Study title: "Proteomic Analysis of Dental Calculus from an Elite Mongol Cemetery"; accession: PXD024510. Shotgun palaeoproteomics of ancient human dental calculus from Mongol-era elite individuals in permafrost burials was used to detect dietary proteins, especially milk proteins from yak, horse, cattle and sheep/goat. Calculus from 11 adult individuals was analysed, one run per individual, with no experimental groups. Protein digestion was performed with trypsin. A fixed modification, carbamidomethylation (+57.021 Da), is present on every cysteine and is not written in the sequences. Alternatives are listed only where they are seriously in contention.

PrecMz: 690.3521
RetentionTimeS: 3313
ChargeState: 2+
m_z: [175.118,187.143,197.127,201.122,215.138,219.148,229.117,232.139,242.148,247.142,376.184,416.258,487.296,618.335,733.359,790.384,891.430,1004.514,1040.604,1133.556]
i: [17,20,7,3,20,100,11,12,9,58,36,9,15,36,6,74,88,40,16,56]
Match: FVELTGDMAAIGR
P(correct): 99%
Close rivals: none close
Modified residues: none
Formula: C60H98N16O19S
Theoretical neutral mass: 1378.6915 Da
Error: -1.3 ppm
Explained intensity: 98%
Precursor neutral mass: 1378.690 Da
Peaks accounted for:
175.118,y1
187.143,LT-CO internal
197.127,LT-H2O internal
201.122,VE-CO internal
215.138,LT internal
219.148,a2
229.117,VE internal
232.139,y2
242.148,AIG internal
247.142,b2
376.184,b3
416.258,y4
487.296,y5
618.335,y6
733.359,y7
790.384,y8
891.430,y9
1004.514,y10
1133.556,y11